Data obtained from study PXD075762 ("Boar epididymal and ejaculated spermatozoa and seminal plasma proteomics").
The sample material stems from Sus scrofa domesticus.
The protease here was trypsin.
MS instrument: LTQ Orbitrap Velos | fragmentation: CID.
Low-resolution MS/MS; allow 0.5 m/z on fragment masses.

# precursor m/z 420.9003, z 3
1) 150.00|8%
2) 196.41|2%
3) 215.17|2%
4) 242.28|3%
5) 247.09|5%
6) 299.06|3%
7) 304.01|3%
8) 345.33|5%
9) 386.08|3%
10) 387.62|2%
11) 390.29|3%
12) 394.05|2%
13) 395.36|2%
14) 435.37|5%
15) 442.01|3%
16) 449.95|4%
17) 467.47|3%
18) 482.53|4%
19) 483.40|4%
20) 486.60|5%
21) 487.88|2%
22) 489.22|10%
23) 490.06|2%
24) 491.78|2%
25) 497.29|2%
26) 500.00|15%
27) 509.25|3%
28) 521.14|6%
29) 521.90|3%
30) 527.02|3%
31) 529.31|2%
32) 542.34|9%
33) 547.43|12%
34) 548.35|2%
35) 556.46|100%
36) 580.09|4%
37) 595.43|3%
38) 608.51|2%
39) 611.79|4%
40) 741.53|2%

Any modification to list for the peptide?
No reportable modification.

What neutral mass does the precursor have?
From (m/z − 1.00728) × 3 we get 1259.679 Da.

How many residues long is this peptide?
Residue count: 10.

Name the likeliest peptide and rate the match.
1) KLEEKIQELM - fairly confident, 95%

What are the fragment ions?
y1 = 150.00 | b2 = 242.28 | b6 = 741.53 | b7^2 = 435.37 | b8^2 = 500.00 | b9^2 = 556.46 | b9-H2O^2 = 547.43

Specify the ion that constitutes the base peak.
It is b9^2 at m/z 556.46: the first 9 residues (KLEEKIQEL), charge 2+.

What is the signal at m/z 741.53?
The peak at m/z 741.53 is assigned to b6, which represents the first 6 residues (KLEEKI), charge 1+.